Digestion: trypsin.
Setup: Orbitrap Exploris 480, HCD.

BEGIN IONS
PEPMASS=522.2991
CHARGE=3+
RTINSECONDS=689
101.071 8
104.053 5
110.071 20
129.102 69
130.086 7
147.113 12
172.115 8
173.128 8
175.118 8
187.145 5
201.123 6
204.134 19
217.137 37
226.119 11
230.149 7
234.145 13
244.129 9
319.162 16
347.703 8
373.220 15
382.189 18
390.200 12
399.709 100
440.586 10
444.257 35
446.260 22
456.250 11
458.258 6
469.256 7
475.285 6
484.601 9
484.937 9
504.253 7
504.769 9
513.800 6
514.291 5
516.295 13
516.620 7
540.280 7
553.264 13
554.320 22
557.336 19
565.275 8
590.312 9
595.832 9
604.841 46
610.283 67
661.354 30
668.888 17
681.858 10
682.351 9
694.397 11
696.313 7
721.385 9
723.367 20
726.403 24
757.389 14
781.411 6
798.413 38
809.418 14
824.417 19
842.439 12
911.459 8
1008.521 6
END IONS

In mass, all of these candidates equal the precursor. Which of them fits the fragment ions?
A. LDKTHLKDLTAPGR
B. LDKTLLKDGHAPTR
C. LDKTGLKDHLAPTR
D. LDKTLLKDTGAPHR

Answer: C

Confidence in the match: 99%
Marked peaks: y11^2 at 604.841, y4 at 444.257, y13^2 at 726.403, y10^2 at 554.320, y12^3 at 446.260, immonium H at 110.071, y5 at 557.336, y12^2 at 668.888, y3 at 373.220, y7 at 809.418, p-H2O^3 at 516.295, y6 at 694.397, y11-H2O^2 at 595.832, y13^3 M+1 at 484.937, b9^2 at 504.769, y13^3 at 484.601, y6^2 at 347.703, y1 at 175.118, y8^2 at 469.256, p-NH3^3 at 516.620, b4 at 458.258, a2 at 201.123
Apparently also in the isolation window: TKQQAPSTIGYADGK [z=3] - y1 at 147.113, y2 at 204.134, b2 at 230.149, y3 at 319.162, y4 at 390.200, y5 at 553.264, y6 at 610.283, y7 at 723.367, y8 at 824.417, b8 at 842.439